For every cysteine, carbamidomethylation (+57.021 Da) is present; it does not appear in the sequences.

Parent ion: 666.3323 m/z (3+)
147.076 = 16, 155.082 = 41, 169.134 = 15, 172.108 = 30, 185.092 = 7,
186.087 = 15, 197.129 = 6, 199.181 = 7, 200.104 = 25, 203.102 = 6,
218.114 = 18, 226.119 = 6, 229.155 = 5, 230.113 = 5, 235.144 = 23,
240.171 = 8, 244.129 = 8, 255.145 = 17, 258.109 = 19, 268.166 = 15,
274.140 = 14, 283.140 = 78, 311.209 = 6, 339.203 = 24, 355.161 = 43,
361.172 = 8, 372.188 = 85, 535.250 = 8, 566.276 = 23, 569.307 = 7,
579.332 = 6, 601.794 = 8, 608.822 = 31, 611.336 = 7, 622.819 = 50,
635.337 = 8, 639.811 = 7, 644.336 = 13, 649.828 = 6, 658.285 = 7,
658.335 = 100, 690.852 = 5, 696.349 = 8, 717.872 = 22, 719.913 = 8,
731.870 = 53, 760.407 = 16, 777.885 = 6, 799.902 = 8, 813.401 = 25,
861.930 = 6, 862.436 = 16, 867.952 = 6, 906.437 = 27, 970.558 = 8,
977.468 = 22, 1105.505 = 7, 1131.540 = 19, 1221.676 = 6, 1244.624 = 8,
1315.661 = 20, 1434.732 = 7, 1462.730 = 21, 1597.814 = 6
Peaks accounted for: y2 (218.114), y4 (372.188), y5 (535.250), b7 (906.437), b8 (977.468), b10 (1131.540), b10^2+ (566.276), b11 (1244.624), b11^2+ (622.819), b12 (1315.661), b12^2+ (658.335), b13 (1462.730), b13^2+ (731.870), b14^2+ (813.401), b15^2+ (861.930), y2-18 (200.104), y3-17 (258.109), y4-17 (355.161), b3-18 (339.203), b12-17^2+ (649.828), a13 (1434.732), internal-PG (155.082), internal-GQ (186.087), internal-APG (226.119), internal-PGI (268.166), internal-PGQ (283.140)
Candidate: KEVDRYDAPGIAFYPGQA
Reliability: 99%
Next best: -
Mods: none; Formula: C91H133N23O28; Matched intensity: 66%; Bond coverage: 9 of 17; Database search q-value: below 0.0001; Protein: Proton-activated chloride channel (Pacc1, Q9D771); Protein positions: 106-123; Order not fixed by the main ion series: K1-D7, P9-G10, Q17-A18

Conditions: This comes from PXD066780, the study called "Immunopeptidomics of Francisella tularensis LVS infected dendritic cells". Peptides analyzed as is, no protease digest. Instrument for these spectra: Q Exactive.